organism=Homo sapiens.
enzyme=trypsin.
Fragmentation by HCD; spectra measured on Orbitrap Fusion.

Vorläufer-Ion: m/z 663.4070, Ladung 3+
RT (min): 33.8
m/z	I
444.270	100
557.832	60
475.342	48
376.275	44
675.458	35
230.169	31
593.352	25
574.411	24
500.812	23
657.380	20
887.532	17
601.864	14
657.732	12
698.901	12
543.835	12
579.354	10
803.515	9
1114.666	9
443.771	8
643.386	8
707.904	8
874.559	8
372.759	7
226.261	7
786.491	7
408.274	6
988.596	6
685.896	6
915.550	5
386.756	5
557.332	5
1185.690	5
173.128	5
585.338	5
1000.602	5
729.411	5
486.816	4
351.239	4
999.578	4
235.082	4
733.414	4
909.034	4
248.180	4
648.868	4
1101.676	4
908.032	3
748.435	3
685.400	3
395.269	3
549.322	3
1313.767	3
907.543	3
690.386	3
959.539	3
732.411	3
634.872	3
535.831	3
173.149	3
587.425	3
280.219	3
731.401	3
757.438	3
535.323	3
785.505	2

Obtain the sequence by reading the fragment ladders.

The neutral mass is 1987.199 Da for the 3+ precursor at m/z 663.4070.

The y-ion series, read from the C-terminus, with a start of 19.018 (water plus a proton):
y1 376.275: +357.257 = K(+229.16)
y2 475.342: +99.067 = V
y3 574.411: +99.069 = V
y4 675.458: +101.047 = T
y5 803.515: +128.057 = Q
y6 874.559: +71.044 = A
y7 988.596: +114.037 = N
y8 1101.676: +113.080 = L/I
MH+ minus the last y ion: 886.53 = residues not identified by this step

b ladder (N-terminus first), start = proton (1.007):
b1 587.425: +586.418 = K(+229.16) with the terminal +229.16
b ion 887.532: +300.107 = perhaps H + Y, or N + W (order unknown)
b ion 1114.666: +227.134 = perhaps A + R, or L/I + N, or Q + V (order unknown)
b ion 1185.690: +71.024 = A

Reading, N- to C-terminus: [TMT6plex]-K[TMT6plex][gap 300.107]LNAQTVVK[TMT6plex] (unresolved stretches are given as masses). L stands for leucine or isoleucine, which have the same mass.

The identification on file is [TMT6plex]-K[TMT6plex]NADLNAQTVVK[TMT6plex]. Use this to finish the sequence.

NAD accounts for the 300.107 gap (calc. 300.107).
Peptide mass: 1987.203 Da (calculated).

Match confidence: 0.99
Fragment annotation: {"230.169": "intact tag", "351.239": "b2 2+", "376.275": "y1", "386.756": "b3 2+", "444.270": "b4 2+", "475.342": "y2", "500.812": "b5 2+", "549.322": "b6-NH3 2+", "557.832": "b6 2+", "574.411": "y3", "587.425": "b1", "593.352": "b7 2+", "648.868": "b8-NH3 2+", "657.380": "b8 2+", "657.732": "precursor-NH3 3+", "675.458": "y4", "698.901": "b9-H2O 2+", "707.904": "b9 2+", "748.435": "b10-H2O 2+", "757.438": "b10 2+", "785.505": "y5-H2O", "786.491": "y5-NH3", "803.515": "y5", "874.559": "y6", "887.532": "b4", "988.596": "y7", "1101.676": "y8", "1114.666": "b6", "1185.690": "b7"}